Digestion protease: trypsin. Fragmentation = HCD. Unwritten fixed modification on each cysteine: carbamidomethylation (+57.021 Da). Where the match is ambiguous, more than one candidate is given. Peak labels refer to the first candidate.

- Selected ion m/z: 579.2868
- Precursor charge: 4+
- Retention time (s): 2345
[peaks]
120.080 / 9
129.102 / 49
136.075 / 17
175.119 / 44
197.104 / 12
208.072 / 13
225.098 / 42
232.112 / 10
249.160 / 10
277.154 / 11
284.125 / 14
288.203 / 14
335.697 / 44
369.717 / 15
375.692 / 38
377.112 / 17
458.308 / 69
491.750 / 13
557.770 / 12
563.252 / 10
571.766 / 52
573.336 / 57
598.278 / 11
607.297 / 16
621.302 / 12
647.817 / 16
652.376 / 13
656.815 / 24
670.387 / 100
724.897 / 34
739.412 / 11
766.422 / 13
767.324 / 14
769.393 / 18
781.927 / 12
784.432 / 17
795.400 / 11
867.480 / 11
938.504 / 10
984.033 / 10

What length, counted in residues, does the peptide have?
Residues: 21.

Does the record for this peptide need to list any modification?
Yes, the peptide has oxidation on M14.

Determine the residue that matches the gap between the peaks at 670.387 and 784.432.
Gap: 114.045 | Match: asparagine (N) | Residue mass: 114.043

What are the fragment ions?
175.119 is y1; 288.203 is y2; 458.308 is y4; 573.336 is y5; 670.387 is y6; 335.697 is y6^2; 784.432 is y7; 225.098 is b2; 766.422 is b7; 491.750 is b9^2; 571.766 is b10^2; 621.302 is b11^2; 656.815 is b12^2; 652.376 is y6-H2O; 938.504 is y9-CH4SO; 563.252 is b10-NH3^2; 647.817 is b12-H2O^2; 197.104 is a2; 284.125 is internal PDA; 377.112 is internal TDC

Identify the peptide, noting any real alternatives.
  SHSNKLVTDCVAAM[Oxidation]NPDAVLR: 99%

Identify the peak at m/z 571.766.
m/z 571.766: b10^2, the first 10 residues (SHSNKLVTDC), charge 2+.

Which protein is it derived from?
3'(2'),5'-bisphosphate nucleotidase 1 (BPNT1, O95861), residues 197 to 217.

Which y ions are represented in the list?
y1, y2, y4, y5, y6 and y7.